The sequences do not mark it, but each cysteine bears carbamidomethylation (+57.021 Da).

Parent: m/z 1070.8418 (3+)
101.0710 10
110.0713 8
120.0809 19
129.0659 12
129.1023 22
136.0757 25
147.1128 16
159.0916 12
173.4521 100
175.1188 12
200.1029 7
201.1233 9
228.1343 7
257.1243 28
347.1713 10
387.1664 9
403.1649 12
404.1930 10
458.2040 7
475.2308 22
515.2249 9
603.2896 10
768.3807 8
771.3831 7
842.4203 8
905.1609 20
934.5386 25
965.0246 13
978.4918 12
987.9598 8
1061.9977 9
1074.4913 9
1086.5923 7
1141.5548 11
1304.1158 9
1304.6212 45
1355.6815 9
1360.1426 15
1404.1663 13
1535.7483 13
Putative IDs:
- GAQFAQPLFEFHAACPGCGETPYITLATR, probable, 90%
Mods: only the fixed ones
Chemical formula: C144H212N38O42S2
Mass error: -0.8 ppm
Explained intensity: 52%
Bond coverage: 9 of 28
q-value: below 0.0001
Protein: Pyruvate-ferredoxin/flavodoxin oxidoreductase (por, A0AA86AQI5)
Species: Sulfurospirillum multivorans
Observed mass: 3209.504 Da
Fragment ions: a2 at 101.0710, imm. H at 110.0713, imm. F at 120.0809, b2 at 129.0659, imm. Y at 136.0757, y1 at 175.1188, internal AQ at 200.1029, b3 at 257.1243, internal AQF at 347.1713, b4-NH3 at 387.1664, b4 at 404.1930, b5-NH3 at 458.2040, b5 at 475.2308, b6 at 603.2896, y14++ at 768.3807, internal PLFEFH at 771.3831, y8 at 934.5386, y18++ at 987.9598, y23++ at 1304.6212, y24-NH3++ at 1360.1426, y25++ at 1404.1663, y14 at 1535.7483

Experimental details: Organisms in this study: Sulfurospirillum multivorans and Sulfurospirillum cavolei NBRC 109482. Experimental condition: material: cells; extract: crude extract, short SDS gel cleanup. Enzyme: trypsin. The fragmentation method was HCD, and the measurements were made on Orbitrap Fusion.